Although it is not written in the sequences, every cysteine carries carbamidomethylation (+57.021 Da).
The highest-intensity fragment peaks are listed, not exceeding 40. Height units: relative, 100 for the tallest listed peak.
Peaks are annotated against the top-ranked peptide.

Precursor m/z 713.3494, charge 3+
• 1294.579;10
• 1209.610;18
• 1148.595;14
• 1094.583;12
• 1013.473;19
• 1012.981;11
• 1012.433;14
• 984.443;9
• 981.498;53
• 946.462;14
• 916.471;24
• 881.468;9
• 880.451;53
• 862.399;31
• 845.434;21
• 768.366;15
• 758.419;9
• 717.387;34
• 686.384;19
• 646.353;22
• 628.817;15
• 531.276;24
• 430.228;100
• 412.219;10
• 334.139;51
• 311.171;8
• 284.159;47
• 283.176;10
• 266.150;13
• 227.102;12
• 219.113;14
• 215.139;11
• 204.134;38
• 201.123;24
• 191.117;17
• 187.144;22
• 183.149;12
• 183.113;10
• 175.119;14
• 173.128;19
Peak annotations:
y2	204.134
y4	430.228
y5	531.276
y8	845.434
y9	916.471
y15^2	768.366
y17^2	862.399
y20^2	1012.981
b2	201.123
b10	1012.433
y4-H2O	412.219
b2-H2O	183.113
b3-H2O	284.159
a2	173.128
a10	984.443
internal TL-CO	187.144
internal TL	215.139
internal PE	227.102
Best hit: ISTLGMGENSPIASNLTPEGK, carrying a sodium ion in place of a proton (+21.982 Da) at an undetermined site
Confidence: very likely
Protein: OmpA domain protein (SPO3576, Q5LMI7)
Protein's organism: Ruegeria pomeroyi

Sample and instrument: Species in the dataset: Alteromonas macleodii and Ruegeria pomeroyi DSS-3. The sample: strain: DSS-3; material: cells; medium: acetate. The peptides come from proteins digested with trypsin. MS/MS acquired on Orbitrap Fusion.